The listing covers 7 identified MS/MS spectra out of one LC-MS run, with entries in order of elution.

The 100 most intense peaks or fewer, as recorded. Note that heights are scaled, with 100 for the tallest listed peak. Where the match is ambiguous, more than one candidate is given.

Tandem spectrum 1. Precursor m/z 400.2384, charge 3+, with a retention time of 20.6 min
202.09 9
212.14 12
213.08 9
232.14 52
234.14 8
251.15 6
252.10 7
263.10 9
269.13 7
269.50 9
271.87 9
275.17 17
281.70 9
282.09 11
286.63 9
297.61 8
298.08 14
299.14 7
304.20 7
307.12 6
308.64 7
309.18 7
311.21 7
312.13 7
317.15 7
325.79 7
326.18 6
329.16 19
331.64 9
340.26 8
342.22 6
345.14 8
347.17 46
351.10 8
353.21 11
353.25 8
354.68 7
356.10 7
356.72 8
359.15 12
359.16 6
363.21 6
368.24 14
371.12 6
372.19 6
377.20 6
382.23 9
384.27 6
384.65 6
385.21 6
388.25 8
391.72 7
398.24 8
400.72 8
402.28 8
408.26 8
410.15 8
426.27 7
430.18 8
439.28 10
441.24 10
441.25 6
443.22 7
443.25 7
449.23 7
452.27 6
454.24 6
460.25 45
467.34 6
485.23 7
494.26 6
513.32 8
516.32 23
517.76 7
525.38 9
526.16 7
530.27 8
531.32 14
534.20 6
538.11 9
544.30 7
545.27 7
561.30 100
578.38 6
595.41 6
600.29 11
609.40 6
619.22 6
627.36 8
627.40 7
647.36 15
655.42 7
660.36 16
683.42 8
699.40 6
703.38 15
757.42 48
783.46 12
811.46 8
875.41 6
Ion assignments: 516.32 is y6, 275.17 is y3, 647.36 is y7, 783.46 is a8, 439.28 is b4, 388.25 is y4, 683.42 is b6, 811.46 is b8, 342.22 is b3
Top candidate: GKRPLMGAIGAK (confidence 0.90)
PTMs: none
Elemental formula: C52H95N17O13S
Mass error: -6.9 ppm
Share of listed intensity explained: 10%
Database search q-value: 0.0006

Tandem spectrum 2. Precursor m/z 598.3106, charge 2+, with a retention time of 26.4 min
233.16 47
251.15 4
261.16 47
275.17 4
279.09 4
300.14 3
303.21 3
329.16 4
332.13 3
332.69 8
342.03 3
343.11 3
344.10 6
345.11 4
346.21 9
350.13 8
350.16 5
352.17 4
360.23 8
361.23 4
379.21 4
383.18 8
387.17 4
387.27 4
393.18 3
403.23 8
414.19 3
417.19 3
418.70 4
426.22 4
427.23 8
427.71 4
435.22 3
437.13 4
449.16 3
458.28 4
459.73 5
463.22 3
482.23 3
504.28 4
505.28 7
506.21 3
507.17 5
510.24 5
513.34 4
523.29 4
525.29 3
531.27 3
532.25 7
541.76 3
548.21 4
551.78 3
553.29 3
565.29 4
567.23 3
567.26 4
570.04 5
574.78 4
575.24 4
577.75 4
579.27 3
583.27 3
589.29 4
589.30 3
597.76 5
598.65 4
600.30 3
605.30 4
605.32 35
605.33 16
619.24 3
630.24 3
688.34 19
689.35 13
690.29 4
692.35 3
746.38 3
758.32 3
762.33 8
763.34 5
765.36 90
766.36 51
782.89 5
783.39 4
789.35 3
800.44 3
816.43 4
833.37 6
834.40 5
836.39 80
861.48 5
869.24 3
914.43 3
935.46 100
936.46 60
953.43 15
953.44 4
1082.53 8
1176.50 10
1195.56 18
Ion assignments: 935.46 is y10, 765.36 is y8, 836.39 is y9, 936.46 is y10 M+1, 766.36 is y8 M+1, 261.16 is b2, 233.16 is a2, 605.32 is y7, 346.21 is y4, 360.23 is b3, 1082.53 is y11, 403.23 is y5, 383.18 is y8++, 418.70 is y9++, 275.17 is y3, 361.23 is b3 M+1, 504.28 is y6, 692.35 is b6, 541.76 is y11++, 589.30 is precursor-H2O++
Top candidate: LFVAC(cam)TTGAGAK (confidence 0.99)
PTMs: carbamidomethylation on C5
Elemental formula: C52H86N14O16S
Mass error: -0.0 ppm
Share of listed intensity explained: 59%
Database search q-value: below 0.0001

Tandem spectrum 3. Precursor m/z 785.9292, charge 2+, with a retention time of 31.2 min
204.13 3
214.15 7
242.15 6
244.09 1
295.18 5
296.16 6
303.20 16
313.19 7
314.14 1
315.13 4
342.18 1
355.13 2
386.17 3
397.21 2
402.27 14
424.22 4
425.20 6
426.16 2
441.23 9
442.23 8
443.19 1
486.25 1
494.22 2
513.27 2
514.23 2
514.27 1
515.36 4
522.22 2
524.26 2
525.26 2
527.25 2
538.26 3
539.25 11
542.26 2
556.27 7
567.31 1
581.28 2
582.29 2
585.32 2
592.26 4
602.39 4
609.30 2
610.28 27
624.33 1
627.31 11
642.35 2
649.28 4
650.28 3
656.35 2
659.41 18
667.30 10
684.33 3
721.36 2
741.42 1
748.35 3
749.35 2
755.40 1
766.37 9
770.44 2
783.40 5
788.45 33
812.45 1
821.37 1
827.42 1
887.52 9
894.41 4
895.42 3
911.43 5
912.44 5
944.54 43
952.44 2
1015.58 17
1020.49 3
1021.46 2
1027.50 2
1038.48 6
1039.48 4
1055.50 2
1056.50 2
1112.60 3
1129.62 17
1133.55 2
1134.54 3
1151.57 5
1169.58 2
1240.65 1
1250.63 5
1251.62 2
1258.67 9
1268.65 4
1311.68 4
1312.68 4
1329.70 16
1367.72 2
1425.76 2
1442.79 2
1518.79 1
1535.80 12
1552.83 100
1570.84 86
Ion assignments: 1570.84 is precursor, 944.54 is y10, 788.45 is y8, 610.28 is b6-NH3, 659.41 is y7, 1015.58 is y11, 1129.62 is y12, 1329.70 is y14, 303.20 is y3, 402.27 is y4, 539.25 is b5-NH3, 627.31 is b6, 667.30 is b7-NH3, 1258.67 is y13, 887.52 is y9, 766.37 is b8-NH3, 313.19 is b3, 556.27 is b5, 214.15 is a2, 242.15 is b2, 296.16 is b3-NH3, 1038.48 is b11-H2O, 425.20 is b4-NH3, 1151.57 is b12-H2O, 912.44 is b9, 295.18 is b3-H2O, 783.40 is b8, 1250.63 is b13-H2O, 424.22 is b4-H2O, 515.36 is y5, 1311.68 is y14-H2O, 1268.65 is b13, 1039.48 is b11-H2O M+1, 1312.68 is y14-H2O M+1, 602.39 is y6, 204.13 is y2, 386.17 is internal-AENA, 538.26 is b5-H2O, 1112.60 is y12-NH3, 684.33 is b7, 609.30 is b6-H2O, 1442.79 is y15, 770.44 is y8-H2O, 1367.72 is b14, 1251.62 is b13-NH3, 1425.76 is y15-NH3, 1169.58 is b12, 952.44 is b10-NH3, 656.35 is y14-H2O++, 755.40 is a8, 342.18 is internal-NAGV, 244.09 is internal-EN, 1240.65 is y13-H2O
Top candidate: QIAENAGVEGSIVVGK (confidence 0.99)
PTMs: none
Elemental formula: C67H115N19O24
Mass error: +4.8 ppm
Share of listed intensity explained: 69%
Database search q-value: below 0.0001

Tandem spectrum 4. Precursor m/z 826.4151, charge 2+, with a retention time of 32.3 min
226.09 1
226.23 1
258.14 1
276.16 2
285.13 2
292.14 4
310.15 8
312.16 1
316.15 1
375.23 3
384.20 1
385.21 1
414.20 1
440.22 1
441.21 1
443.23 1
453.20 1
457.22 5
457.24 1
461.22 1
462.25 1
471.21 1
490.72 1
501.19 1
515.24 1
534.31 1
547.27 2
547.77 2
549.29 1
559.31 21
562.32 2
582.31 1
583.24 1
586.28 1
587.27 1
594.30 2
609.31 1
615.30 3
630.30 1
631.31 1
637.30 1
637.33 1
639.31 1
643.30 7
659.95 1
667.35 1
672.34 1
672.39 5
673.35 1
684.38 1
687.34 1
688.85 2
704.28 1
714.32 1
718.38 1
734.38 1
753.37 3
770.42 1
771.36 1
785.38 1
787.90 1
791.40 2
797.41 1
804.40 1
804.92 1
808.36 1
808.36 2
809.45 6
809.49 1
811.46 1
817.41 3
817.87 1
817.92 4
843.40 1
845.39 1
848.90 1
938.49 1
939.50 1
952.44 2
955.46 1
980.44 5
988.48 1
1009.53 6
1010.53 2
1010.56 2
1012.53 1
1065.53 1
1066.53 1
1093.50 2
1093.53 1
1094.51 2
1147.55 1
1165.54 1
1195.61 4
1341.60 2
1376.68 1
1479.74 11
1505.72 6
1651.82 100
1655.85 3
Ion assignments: 1651.82 is precursor, 559.31 is y5, 1479.74 is y12, 310.15 is b3, 643.30 is b5, 1505.72 is b13, 809.45 is y7, 1009.53 is y9, 457.22 is b4, 980.44 is b8, 672.39 is y6, 1195.61 is y10, 817.92 is precursor-NH3++, 292.14 is b3-H2O, 375.23 is y3, 817.41 is precursor-H2O++, 615.30 is a5, 753.37 is b13++, 952.44 is a8, 547.77 is b9++ M+1, 547.27 is b9++, 276.16 is y2, 1010.53 is y9 M+1, 285.13 is internal-HF, 688.85 is b12++, 1376.68 is b12, 1065.53 is a9, 490.72 is b8++, 938.49 is y8, 258.14 is y2-H2O, 462.25 is y4, 639.31 is b11++, 714.32 is b6, 630.30 is b11-H2O++, 1093.53 is b9, 1066.53 is a9 M+1
Top candidate: ATHFWAEHLPSVEK (confidence 0.99)
PTMs: none
Elemental formula: C77H110N20O21
Mass error: +0.1 ppm
Share of listed intensity explained: 76%
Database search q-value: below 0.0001

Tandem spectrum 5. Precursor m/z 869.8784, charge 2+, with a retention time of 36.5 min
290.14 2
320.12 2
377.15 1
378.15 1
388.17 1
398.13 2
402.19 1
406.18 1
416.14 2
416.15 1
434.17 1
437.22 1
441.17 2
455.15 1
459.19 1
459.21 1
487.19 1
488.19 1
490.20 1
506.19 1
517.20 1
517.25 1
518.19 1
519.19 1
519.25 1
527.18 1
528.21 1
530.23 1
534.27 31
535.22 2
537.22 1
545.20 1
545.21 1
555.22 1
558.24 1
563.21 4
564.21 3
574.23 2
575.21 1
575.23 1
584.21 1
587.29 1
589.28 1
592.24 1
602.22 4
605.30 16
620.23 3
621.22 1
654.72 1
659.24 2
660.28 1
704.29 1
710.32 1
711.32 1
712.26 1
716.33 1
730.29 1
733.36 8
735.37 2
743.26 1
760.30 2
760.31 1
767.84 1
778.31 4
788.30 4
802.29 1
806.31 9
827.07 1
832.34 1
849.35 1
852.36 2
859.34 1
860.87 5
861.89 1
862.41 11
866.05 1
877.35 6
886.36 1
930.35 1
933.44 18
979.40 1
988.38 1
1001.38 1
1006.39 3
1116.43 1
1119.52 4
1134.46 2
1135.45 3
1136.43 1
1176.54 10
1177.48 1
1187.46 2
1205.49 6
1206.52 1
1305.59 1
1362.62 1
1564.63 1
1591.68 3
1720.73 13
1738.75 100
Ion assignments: 1738.75 is precursor, 534.27 is y4, 933.44 is y8, 605.30 is y5, 862.41 is y7, 1176.54 is y10, 806.31 is b8, 733.36 is y6, 877.35 is b9, 1205.49 is b12, 860.87 is precursor-H2O++, 1119.52 is y9, 788.30 is b8-H2O, 602.22 is b7-H2O, 778.31 is a8, 563.21 is b6, 1591.68 is y15, 620.23 is b7, 1135.45 is b11 M+1, 1006.39 is b10, 535.22 is a6, 1187.46 is b12-H2O, 290.14 is y2, 1134.46 is b11, 320.12 is b3, 859.34 is b9-H2O, 545.20 is b6-H2O, 849.35 is a9, 988.38 is b10-H2O, 434.17 is b5, 1305.59 is y11, 517.25 is y4-NH3, 587.29 is y5-H2O, 377.15 is b4, 1116.43 is b11-H2O, 437.22 is y3, 592.24 is a7, 716.33 is y6-NH3, 1362.62 is y12, 710.32 is y13++, 416.15 is b5-H2O, 767.84 is y14++, 1564.63 is b15
Top candidate: FGDGGEGWAEQAPFDR (confidence 0.99)
PTMs: none
Elemental formula: C77H103N21O26
Mass error: +2.3 ppm
Share of listed intensity explained: 81%
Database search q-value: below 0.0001

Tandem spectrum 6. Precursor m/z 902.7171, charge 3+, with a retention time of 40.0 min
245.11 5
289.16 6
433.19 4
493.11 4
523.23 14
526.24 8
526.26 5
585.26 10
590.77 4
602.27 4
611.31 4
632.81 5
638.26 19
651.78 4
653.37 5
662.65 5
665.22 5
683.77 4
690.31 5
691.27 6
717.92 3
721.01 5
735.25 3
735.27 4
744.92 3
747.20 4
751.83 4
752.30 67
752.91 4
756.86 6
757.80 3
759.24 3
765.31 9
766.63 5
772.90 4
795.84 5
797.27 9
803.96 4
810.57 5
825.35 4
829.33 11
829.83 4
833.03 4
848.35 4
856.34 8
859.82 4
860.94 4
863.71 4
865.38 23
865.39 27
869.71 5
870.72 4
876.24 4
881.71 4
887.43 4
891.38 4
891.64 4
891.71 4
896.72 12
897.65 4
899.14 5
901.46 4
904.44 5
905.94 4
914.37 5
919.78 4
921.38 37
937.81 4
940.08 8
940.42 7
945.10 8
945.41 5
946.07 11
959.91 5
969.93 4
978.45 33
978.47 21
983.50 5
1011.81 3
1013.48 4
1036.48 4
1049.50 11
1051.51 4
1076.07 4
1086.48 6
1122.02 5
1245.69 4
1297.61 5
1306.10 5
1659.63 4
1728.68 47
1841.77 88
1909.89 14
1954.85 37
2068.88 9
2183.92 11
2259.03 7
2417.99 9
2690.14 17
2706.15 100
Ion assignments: 2706.15 is precursor, 1841.77 is b16, 752.30 is y7, 1728.68 is b15, 1954.85 is b17, 921.38 is b16++, 865.38 is y8, 978.47 is y9, 638.26 is y6, 523.23 is y5, 896.72 is precursor-H2O+++, 829.33 is b14++, 2183.92 is b19, 1049.50 is y10, 585.26 is internal-PTRDD, 797.27 is b7, 2068.88 is b18, 2417.99 is b21, 856.34 is b15-NH3++, 289.16 is y3, 691.27 is b12++, 665.22 is b6-H2O, 829.83 is b14++ M+1, 848.35 is y8-NH3, 433.19 is y8++, 735.27 is y7-NH3
Top candidate: ADDM(ox)SFNPTRDDFEALLNDSM(ox)GGR (confidence 0.90)
PTMs: oxidation on M4 and oxidation on M21
Elemental formula: C110H168N32O44S2
Mass error: -1.4 ppm
Share of listed intensity explained: 58%
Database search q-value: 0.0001

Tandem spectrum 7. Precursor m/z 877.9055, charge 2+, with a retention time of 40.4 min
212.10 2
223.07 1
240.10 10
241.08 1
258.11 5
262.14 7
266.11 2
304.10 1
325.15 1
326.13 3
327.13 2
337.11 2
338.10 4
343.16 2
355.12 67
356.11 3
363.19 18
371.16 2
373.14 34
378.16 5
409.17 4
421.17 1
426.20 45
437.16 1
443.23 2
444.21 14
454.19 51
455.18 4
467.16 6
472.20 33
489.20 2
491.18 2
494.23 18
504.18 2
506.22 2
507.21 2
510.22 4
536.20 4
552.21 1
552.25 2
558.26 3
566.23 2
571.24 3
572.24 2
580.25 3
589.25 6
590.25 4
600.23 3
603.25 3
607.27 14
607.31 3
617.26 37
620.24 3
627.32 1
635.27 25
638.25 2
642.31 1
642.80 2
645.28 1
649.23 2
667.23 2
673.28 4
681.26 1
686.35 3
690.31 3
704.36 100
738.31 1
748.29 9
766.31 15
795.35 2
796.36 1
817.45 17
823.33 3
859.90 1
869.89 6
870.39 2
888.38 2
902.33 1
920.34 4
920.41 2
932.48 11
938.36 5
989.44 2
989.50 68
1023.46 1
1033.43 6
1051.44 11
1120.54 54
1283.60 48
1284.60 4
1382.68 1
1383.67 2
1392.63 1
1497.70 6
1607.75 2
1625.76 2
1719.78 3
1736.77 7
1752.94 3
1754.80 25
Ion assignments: 704.36 is y6, 989.50 is y9, 355.12 is b3-H2O, 1120.54 is y10, 454.19 is b4-H2O, 1283.60 is y11, 617.26 is b5-H2O, 373.14 is b3, 472.20 is b4, 1754.80 is precursor, 635.27 is b5, 363.19 is y3, 494.23 is y4, 817.45 is y7, 766.31 is b6, 607.27 is a5, 444.21 is a4, 932.48 is y8, 1051.44 is b9, 240.10 is b2-H2O, 748.29 is b6-H2O, 262.14 is y2, 1033.43 is b9-H2O, 1497.70 is y13, 467.16 is internal-YMGD, 938.36 is b8, 258.11 is b2, 378.16 is internal-DVY, 920.34 is b8-H2O, 455.18 is b4-NH3, 1284.60 is y11 M+1, 823.33 is b7, 686.35 is y6-H2O, 558.26 is internal-PLMTD, 356.11 is b3-NH3, 607.31 is y5, 1625.76 is y14, 343.16 is internal-QDV, 443.23 is internal-PLMT, 642.80 is y11++ M+1, 506.22 is internal-QDVY, 1607.75 is y14-H2O, 241.08 is b2-NH3, 642.31 is y11++, 1392.63 is b12, 304.10 is internal-MGD, 738.31 is a6
Top candidate: EQDVYMGDIPLMTDK (confidence 0.99)
PTMs: none
Elemental formula: C75H119N17O27S2
Mass error: +3.5 ppm
Share of listed intensity explained: 82%
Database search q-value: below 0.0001

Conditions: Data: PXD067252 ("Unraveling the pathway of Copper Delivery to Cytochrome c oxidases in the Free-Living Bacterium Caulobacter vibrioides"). The analysed material came from Caulobacter vibrioides NA1000. The study examines how Caulobacter vibrioides delivers copper to its aa3-type and cbb3-type cytochrome c oxidases, including the roles of the FixI ATPase, the PccA chaperone, CtaG and the outer membrane receptor TccA. Label-free proteomics compared whole-cell proteomes of wild type and Cu-trafficking or oxidase mutants, and of cells grown aerobically or microaerobically in PYE medium. Recorded for this sample: strain: NA1000; material: whole cells. Digested with trypsin. These spectra were measured on timsTOF Pro.